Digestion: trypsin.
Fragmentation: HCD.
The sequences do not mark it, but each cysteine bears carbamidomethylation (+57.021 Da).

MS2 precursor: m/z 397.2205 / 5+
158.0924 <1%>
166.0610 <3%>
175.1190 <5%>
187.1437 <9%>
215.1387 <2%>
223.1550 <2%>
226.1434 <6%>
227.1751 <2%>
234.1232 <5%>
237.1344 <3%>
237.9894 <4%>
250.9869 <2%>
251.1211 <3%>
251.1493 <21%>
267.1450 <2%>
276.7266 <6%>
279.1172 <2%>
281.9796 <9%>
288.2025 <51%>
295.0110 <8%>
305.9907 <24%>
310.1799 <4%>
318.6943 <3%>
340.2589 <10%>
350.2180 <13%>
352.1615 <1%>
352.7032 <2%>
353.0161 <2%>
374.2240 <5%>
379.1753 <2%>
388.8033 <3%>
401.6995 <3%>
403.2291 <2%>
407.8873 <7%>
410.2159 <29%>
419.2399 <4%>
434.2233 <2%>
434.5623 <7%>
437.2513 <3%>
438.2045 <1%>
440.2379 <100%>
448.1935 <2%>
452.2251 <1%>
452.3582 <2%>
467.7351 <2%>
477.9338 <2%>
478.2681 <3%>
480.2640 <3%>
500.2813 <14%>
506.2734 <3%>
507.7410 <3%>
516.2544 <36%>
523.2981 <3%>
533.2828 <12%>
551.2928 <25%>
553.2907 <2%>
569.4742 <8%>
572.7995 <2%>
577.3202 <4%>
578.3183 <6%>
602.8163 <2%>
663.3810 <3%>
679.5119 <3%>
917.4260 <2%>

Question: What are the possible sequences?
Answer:
1. LHVSNIPFRFRDPDLR [0.99]

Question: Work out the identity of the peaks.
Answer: 158.09 = y1-NH3, 175.12 = y1, 223.16 = a2, 237.13 = int. HV, 251.15 = b2, 267.15 = b5-H2O^2+, 288.20 = y2, 350.22 = b3, 403.23 = y3, 407.89 = y9^3+, 419.24 = b4-H2O, 437.25 = b4, 440.24 = y10^3+, 477.93 = y11^3+, 478.27 = y11^3+ isotope, 500.28 = y4, 516.25 = int. FRDP, 523.30 = a5, 533.28 = b5-H2O, 551.29 = b5, 602.82 = y9-NH3^2+

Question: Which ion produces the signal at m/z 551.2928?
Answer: It is b5 at m/z 551.2928: the first 5 residues (LHVSN), charge 1+.

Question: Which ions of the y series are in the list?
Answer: y1, y2, y3, y4, y9, y10 and y11.